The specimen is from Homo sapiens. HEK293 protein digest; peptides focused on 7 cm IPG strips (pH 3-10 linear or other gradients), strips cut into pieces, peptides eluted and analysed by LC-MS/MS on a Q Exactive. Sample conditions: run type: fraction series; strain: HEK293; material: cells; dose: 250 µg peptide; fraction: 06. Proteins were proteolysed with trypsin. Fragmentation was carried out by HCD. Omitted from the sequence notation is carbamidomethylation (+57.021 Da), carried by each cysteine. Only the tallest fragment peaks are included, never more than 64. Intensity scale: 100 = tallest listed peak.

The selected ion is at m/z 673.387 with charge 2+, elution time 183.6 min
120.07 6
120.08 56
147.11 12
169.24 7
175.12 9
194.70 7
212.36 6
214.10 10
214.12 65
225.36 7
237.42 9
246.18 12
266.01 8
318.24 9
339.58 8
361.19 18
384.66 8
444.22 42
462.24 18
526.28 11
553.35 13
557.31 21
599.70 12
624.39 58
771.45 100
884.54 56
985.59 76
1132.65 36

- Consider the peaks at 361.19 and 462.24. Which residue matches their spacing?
  The residue mass of threonine (T) is 101.05, which matches the gap of 101.05.

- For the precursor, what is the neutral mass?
  1344.759 Da, where the mass equals 2 times (m/z − 1.00728).

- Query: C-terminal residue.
  Lysine (K)

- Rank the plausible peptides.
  {"[Carbamyl]-GLFTLFAGHLVK": 0.99}

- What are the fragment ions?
  y1 +K 147.11, y2 +V 246.18, y5 +GHL 553.35, y6 +A 624.39, y7 +F 771.45, y8 +L 884.54, y9 +T 985.59, y10 +F 1132.65, b2 +[Carbamyl]-GL 214.12, b3 +F 361.19, b4 +T 462.24, b4-18 444.22, b5-18 557.31, imm(F) 120.08

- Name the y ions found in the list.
  y1, y2, y5, y6, y7, y8, y9 and y10.

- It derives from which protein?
  HEAT repeat-containing protein 1 (HEATR1, Q9H583), residues 1949 to 1960.